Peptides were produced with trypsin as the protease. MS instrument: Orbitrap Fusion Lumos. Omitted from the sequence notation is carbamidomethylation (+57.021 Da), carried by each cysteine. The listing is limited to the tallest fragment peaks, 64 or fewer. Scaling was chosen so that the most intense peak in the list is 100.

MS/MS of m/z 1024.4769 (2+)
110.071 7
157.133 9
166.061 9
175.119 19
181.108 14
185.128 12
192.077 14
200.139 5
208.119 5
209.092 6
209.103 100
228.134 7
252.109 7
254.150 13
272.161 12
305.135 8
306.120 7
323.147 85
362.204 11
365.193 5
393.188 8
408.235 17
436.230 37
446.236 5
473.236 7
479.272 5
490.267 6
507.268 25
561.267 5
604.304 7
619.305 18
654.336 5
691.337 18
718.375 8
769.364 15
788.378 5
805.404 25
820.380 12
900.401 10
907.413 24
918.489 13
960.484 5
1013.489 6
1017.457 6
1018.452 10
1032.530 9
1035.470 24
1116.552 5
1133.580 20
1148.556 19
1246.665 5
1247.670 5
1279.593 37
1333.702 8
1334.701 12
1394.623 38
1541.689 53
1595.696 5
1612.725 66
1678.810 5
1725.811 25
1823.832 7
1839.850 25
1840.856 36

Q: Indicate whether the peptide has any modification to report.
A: No.

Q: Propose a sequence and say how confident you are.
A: AHNIAFDMIQSESSAGVDR
Match confidence: almost certain

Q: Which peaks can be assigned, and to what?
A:
110.071	immonium H
157.133	internal IA-CO
175.119	y1
181.108	a2
185.128	internal IA
200.139	internal NI-CO
209.103	b2
228.134	internal NI
252.109	internal HN
305.135	b3-H2O
306.120	b3-NH3
323.147	b3
365.193	internal HNI
408.235	a4
436.230	b4
446.236	y4
479.272	a5
507.268	b5
604.304	y6
654.336	b6
691.337	y7
769.364	b7
820.380	y8
900.401	b8
907.413	y9
1013.489	b9
1017.457	y10-H2O
1018.452	y10-NH3
1035.470	y10
1148.556	y11
1279.593	y12
1394.623	y13
1541.689	y14
1595.696	y15-NH3
1612.725	y15
1725.811	y16
1839.850	y17
1840.856	y17 iso1

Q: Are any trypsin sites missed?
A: No missed cleavages.

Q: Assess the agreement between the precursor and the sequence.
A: m/z calculated: 1024.4787. Resulting error: -1.8 ppm.

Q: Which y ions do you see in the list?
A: y1, y4, y6, y7, y8, y9, y10, y11, y12, y13, y14, y15, y16 and y17.